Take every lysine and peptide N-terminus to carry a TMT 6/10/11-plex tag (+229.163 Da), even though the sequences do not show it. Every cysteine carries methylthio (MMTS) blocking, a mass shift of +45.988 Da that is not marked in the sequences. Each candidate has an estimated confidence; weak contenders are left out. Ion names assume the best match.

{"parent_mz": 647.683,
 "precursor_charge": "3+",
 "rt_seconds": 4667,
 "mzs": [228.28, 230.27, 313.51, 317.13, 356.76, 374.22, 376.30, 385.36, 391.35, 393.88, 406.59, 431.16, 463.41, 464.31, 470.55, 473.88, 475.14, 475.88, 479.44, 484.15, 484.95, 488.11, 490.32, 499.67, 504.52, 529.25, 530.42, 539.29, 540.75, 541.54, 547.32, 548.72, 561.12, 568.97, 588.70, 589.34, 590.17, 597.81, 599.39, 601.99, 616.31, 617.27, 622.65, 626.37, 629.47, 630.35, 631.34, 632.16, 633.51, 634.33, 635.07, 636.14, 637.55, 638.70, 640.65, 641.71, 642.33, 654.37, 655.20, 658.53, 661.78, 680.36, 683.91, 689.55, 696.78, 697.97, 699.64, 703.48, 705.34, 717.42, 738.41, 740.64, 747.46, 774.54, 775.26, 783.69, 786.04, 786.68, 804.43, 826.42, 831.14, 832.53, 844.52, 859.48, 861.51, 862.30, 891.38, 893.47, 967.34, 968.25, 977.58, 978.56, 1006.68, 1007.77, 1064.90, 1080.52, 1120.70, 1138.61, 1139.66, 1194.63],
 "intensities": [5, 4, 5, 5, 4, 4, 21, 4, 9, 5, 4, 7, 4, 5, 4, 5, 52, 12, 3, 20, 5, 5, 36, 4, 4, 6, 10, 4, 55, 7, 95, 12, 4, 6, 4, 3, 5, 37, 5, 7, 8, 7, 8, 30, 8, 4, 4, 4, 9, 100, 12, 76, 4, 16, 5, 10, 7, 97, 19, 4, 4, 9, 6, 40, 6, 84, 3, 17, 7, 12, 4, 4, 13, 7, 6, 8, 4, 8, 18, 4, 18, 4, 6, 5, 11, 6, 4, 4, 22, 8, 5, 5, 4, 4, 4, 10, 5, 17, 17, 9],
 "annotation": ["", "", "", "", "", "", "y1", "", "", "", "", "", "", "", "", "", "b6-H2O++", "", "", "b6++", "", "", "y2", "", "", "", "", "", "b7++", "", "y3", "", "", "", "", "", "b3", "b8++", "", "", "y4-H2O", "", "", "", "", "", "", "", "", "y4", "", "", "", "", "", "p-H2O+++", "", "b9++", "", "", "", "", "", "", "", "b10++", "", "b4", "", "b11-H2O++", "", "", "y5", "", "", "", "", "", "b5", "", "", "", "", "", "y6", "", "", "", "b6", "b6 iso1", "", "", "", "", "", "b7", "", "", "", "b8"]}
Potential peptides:
* CPNLTYLNLSGNK | 99%
Chemical formula: C79[13C]8H143N19[15N]2O24S2
Explained intensity: 55%
From protein: Acidic leucine-rich nuclear phosphoprotein 32 family member E (ANP32E, Q9BTT0)
Organism: Homo sapiens
Precursor neutral mass: 1940.027 Da
Stretches of unproven order: C1-N3

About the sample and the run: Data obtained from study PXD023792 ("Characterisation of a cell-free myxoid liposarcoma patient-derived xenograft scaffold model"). The analysed material came from Homo sapiens. Sample details: material: decellularised tumour scaffold; clinical group: myxoid liposarcoma. The peptides result from digestion with trypsin. Measured on Orbitrap Fusion (CID). Fragment masses are of low resolution, good to about 0.5 m/z.